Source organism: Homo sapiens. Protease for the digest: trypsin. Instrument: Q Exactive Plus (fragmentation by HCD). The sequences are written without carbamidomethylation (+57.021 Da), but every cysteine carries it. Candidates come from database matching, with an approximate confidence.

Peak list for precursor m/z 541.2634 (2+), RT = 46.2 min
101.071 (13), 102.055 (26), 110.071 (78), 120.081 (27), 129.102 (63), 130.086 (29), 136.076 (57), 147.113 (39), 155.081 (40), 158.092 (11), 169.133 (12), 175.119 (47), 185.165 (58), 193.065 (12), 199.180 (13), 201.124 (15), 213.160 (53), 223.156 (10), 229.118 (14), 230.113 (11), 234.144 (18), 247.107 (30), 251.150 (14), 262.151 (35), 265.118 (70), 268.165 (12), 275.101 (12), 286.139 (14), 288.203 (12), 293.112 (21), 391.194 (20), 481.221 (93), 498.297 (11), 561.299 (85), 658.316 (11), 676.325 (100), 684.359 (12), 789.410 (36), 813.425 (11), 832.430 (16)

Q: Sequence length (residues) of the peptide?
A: 9 residues long.

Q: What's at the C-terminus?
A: Arginine (R)

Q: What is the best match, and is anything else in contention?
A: EYIDGLESR (confident)

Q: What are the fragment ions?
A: y6 (676.33); y5 (561.30); a2 (265.12); Y immonium (136.08); y1 (175.12); y7 (789.41); y2 (262.15); a1 (102.06); b2 (293.11); y3 (391.19); int(ID-CO) (201.12); int(ID) (229.12); int(IDG) (286.14); b2-H2O (275.10); y1-NH3 (158.09); y6-H2O (658.32)